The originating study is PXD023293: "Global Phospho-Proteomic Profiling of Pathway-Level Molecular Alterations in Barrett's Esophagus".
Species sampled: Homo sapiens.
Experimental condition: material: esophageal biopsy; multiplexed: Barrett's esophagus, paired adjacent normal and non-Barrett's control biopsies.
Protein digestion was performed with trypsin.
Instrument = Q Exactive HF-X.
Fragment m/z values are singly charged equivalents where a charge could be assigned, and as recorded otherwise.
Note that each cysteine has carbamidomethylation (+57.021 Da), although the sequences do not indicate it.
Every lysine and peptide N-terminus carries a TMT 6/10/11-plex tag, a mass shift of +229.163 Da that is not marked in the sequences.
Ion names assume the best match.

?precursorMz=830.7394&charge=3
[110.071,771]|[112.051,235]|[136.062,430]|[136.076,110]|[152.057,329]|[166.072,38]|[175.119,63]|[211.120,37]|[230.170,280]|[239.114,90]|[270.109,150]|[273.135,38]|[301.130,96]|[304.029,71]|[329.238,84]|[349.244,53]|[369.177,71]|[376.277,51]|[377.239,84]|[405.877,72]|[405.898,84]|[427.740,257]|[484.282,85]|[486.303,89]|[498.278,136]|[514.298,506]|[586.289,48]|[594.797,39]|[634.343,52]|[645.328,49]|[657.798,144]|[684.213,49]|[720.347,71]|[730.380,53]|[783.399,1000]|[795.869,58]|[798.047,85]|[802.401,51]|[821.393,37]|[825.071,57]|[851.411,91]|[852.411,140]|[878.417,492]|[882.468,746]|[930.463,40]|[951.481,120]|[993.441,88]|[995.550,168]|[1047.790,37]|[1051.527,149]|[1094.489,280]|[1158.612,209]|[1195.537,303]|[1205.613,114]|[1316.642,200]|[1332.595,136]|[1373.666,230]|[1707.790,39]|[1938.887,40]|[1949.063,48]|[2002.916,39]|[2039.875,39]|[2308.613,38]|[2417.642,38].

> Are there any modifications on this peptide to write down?
None to report.

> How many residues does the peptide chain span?
21 residues in total.

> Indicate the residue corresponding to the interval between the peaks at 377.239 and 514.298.
That is a gap of 137.059, so it matches histidine (H) (residue mass 137.059).

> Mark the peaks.
y1 +R: 175.119
y7: 720.347
y8 +T: 821.393
y9 +G: 878.417
y10 +D: 993.441
y11 +T: 1094.489
y12 +T: 1195.537
y13 +H: 1332.595
b1 +F: 377.239
b2 +H: 514.298
b5 +PGD: 783.399
b6 +V: 882.468
b7 +I: 995.550
b7++: 498.278
b8 +Y: 1158.612
y13-H2O++: 657.798
y15-H2O++: 795.869
a1: 349.244
a2: 486.303
p-NH3+++: 825.071
internal HT-CO: 211.120
internal HT: 239.114
internal PGD: 270.109
internal YH-CO: 273.135
internal YH: 301.130
internal PGDV: 369.177
internal PGDVIY: 645.328
imm H: 110.071
imm Y: 136.076
cleaved tag: 230.170

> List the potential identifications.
{"FHPGDVIYHTTDGTGGCISAR": "99%"}